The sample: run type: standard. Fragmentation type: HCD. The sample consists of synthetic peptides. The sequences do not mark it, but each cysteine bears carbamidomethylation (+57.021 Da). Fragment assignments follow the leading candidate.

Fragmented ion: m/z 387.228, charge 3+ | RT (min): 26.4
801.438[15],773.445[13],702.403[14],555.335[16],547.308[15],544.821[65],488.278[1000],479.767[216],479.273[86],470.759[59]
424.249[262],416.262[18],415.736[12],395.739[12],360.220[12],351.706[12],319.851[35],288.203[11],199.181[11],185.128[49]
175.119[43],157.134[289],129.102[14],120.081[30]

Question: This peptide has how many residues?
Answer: 10 residues long.

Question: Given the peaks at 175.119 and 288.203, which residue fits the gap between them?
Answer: Observed 113.084, residue mass 113.084, matched to leucine or isoleucine (L/I).

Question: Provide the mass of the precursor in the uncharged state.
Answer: 1158.662 Da, which is the difference m/z − 1.00728 multiplied by 3.

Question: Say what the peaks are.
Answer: 175.12 [y1 +R] | 288.20 [y2 +L] | 416.26 [y3 +Q] | 360.22 [y5 2+ +FR] | 395.74 [y6 2+ +A] | 424.25 [y7 2+ +G] | 488.28 [y8 2+ +Q] | 544.82 [y9 2+ +I] | 185.13 [b2 +AI] | 555.34 [y4-NH3] | 702.40 [y5-NH3] | 351.71 [y5-NH3 2+] | 773.45 [y6-NH3] | 415.74 [y7-NH3 2+] | 479.77 [y8-NH3 2+] | 157.13 [a2] | 120.08 [immonium F]

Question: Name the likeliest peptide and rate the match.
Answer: AIQGAFRQLR (confident, 99%)

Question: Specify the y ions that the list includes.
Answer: y1, y2, y3, y5, y6, y7, y8 and y9.

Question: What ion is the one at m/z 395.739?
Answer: That peak, m/z 395.739, is y6 2+: the last 6 residues (AFRQLR), charge 2+.

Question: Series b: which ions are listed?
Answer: b2.